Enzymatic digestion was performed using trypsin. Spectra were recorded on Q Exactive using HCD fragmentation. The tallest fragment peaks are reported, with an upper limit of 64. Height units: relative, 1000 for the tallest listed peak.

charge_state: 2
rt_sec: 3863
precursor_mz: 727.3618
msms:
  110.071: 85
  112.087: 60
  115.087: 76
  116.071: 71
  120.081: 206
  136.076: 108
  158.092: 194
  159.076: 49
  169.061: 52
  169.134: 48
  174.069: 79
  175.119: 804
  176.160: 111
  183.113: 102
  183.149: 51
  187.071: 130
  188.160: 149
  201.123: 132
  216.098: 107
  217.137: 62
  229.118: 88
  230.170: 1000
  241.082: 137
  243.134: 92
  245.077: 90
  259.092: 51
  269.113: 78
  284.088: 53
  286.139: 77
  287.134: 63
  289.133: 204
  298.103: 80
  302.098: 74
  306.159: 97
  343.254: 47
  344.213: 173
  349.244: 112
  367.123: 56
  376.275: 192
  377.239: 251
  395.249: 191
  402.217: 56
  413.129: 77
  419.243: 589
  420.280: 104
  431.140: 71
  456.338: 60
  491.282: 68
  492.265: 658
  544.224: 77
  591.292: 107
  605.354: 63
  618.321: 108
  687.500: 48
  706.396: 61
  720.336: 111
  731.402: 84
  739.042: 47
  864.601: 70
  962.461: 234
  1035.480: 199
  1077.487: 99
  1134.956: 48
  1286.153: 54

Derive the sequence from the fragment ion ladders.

The precursor at m/z 727.3618 with charge 2+ has a neutral mass of 1452.709 Da.

Stepping through the y ions from the C-terminus, beginning from water plus a proton (19.018):
y1 175.119: +156.101 = R
y2 306.159: +131.040 = M
y3 419.243: +113.084 = L/I
y5 591.292: +172.049 = a gap that fits D + G (order open)
y6 720.336: +129.044 = E
y8 962.461: +242.125 = a gap that fits E + L/I (order open)
y9 1077.487: +115.026 = maybe D
What remains between the final y ion and the whole peptide (MH+)? 376.23 = F with the terminal +229.16

Reading from the N-terminal end, the b series starts at a proton (1.007):
b1 377.239: +376.232 = F with the terminal +229.16
b2 492.265: +115.026 = maybe D
b3 605.354: +113.089 = L/I
b? 1035.480: +430.126 = a stretch of undetermined residues
Final b -> MH+ less water: 400.23 = a stretch of undetermined residues

From b 605.354, y 720.336 and the neutral mass: 129.03 = E

From these steps alone: (+229.16)-F[115.026 Da]LEE[172.049 Da]LMR. Any L could be I.

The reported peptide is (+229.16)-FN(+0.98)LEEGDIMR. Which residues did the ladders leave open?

Gap 115.026 -> N(+0.98) (115.027)
Gap 172.049 -> GD (172.048)
Peptide mass: 1452.712 Da (calculated).

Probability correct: 99%
Peak labels: 230.170 intact tag, 175.119 y1, 492.265 b2, 419.243 y3, 377.239 b1, 962.461 y8, 120.081 imm. F, 289.133 y2-17, 1035.480 b7, 158.092 y1-17, 241.082 internal-EE-18, 201.123 internal-N(+0.98)L-28, 187.071 internal-EG, 349.244 a1, 720.336 y6, 591.292 y5, 1077.487 y9, 306.159 y2, 243.134 internal-LE, 229.118 internal-N(+0.98)L, 286.139 internal-GDI, 302.098 internal-EGD, 431.140 internal-EEGD, 605.354 b3, 112.087 imm. R-17, 402.217 y3-17, 284.088 internal-EGD-18, 169.061 internal-EG-18, 259.092 internal-EE, 159.076 internal-EG-28